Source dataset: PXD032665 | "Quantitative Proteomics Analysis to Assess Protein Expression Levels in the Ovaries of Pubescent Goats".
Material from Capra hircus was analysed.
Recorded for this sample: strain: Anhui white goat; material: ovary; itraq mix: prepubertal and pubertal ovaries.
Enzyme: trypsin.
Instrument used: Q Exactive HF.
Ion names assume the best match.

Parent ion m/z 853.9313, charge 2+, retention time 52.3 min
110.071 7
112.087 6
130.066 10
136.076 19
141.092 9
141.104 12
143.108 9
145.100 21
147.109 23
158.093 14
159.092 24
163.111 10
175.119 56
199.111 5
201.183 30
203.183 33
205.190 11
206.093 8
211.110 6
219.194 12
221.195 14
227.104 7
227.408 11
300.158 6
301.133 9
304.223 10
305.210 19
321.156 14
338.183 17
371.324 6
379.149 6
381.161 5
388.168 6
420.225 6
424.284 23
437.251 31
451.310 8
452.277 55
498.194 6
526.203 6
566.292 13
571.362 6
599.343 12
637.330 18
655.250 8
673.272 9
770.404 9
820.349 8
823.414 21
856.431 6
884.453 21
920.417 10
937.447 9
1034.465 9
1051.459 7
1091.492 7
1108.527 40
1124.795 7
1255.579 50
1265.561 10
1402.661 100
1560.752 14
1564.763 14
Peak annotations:
ion	m/z
y1	175.119
y2	338.183
y3	437.251
y4	566.292
y5	637.330
y6	823.414
y7	937.447
y9	1108.527
y10	1255.579
b1	452.277
b2	599.343
b4	770.404
b5	884.453
y1-NH3	158.093
y2-NH3	321.156
y3-NH3	420.225
y7-NH3	920.417
y8-NH3	1034.465
y9-NH3	1091.492
a1	424.284
a2	571.362
imm R-NH3	112.087
imm Y	136.076
imm W	159.092
cleaved tag	305.210
Putative peptide: (+304.21)-FFGNNWAEVYR (0.99)
PTMs: an iTRAQ 8-plex tag on the N-terminus | Formula: C74[13C]7H111N20[15N]O20 | Theoretical neutral mass: 1705.8519 Da | Mass error: -2.3 ppm | Explained intensity: 51% | Backbone bonds with an ion: 9 of 10 | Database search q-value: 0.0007 | Observed mass: 1705.848 Da | Order taken from the database: G3-N4